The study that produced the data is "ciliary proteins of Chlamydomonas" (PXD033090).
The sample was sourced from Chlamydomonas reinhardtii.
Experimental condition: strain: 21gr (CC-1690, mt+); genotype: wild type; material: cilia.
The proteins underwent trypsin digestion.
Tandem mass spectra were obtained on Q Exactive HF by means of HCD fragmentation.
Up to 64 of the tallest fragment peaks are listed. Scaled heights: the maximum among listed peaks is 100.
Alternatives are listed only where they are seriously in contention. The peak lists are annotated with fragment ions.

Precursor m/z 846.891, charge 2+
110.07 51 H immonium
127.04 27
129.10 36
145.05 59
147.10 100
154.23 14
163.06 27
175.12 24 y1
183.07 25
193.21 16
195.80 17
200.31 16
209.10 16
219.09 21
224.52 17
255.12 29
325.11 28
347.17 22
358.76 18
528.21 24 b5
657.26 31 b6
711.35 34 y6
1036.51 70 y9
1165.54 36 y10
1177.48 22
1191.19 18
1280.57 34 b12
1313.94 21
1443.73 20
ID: FGAHDEPIDSNPHTR, probability 90%
Modifications: none; Monoisotopic mass: 1691.7652 Da; Cleavages seen: 5 of 14; Source protein: Uncharacterized protein (CHLRE_12g497200v5, A8JGM3); Taxon: Chlamydomonas reinhardtii; Order not fixed by the main ion series: F1-D5, P7-D9, S10-P12, H13-T14